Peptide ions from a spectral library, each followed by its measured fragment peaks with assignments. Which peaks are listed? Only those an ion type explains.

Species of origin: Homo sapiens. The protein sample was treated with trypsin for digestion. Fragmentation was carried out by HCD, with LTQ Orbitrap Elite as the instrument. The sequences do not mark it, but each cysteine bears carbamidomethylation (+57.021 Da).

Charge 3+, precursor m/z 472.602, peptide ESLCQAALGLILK
1) 129.102;153 (y1-H2O)
2) 130.086;101 (y1-NH3)
3) 133.043;323 (immonium C(cam))
4) 143.118;84 (internal-LG-CO)
5) 147.113;272 (y1)
6) 171.112;106 (internal-LG)
7) 199.071;84 (b2-H2O)
8) 199.180;98 (internal-LI-CO)
9) 227.175;74 (internal-LI)
10) 242.149;119 (internal-ALG)
11) 242.185;87 (y2-H2O)
12) 260.196;621 (y2)
13) 274.120;98 (internal-LC)
14) 284.196;865 (internal-LGL)
15) 289.096;341 (internal-CQ)
16) 312.154;210 (b3-H2O)
17) 355.233;251 (internal-ALGL)
18) 360.133;104 (internal-CQA)
19) 373.281;231 (y3)
20) 397.280;282 (internal-LGLI)
21) 402.180;73 (internal-LCQ)
22) 431.167;34 (internal-CQAA)
23) 462.203;38 (a4)
24) 486.365;122 (y4)
25) 489.214;112 (internal-SLCQ)
26) 490.197;162 (b4)
27) 543.386;1000 (y5)
28) 600.245;212 (b5-H2O)
29) 618.255;146 (b5)
30) 656.470;750 (y6)
31) 671.281;298 (b6-H2O)
32) 689.293;73 (b6)
33) 727.504;387 (y7)
34) 798.544;132 (y8)
Confidence: confident

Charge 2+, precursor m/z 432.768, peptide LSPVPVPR
1) 158.092;20 (y1-NH3)
2) 173.128;123 (a2)
3) 175.119;93 (y1)
4) 201.123;52 (b2)
5) 234.649;83 (y4²⁺)
6) 255.144;107 (y2-NH3)
7) 272.171;95 (y2)
8) 280.166;19 (b3-H2O)
9) 294.181;15 (internal-PVP)
10) 332.710;14 (y6²⁺)
11) 371.241;18 (y3)
12) 451.266;23 (y4-NH3)
13) 468.292;1000 (y4)
14) 567.360;51 (y5)
15) 664.413;271 (y6)
16) 751.446;30 (y7)
Confidence: confident

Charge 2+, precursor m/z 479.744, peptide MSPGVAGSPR
1) 158.092;104 (y1-NH3)
2) 175.119;430 (y1)
3) 191.084;198 (a2)
4) 219.079;84 (b2)
5) 254.149;243 (internal-PGV)
6) 255.145;193 (y2-NH3)
7) 272.171;91 (y2)
8) 325.187;82 (internal-PGVA)
9) 370.705;555 (y8²⁺)
10) 416.225;379 (y4)
11) 487.261;871 (y5)
12) 586.330;358 (y6)
13) 643.351;1000 (y7)
14) 740.403;537 (y8)
15) 827.441;93 (y9)
Confidence: confident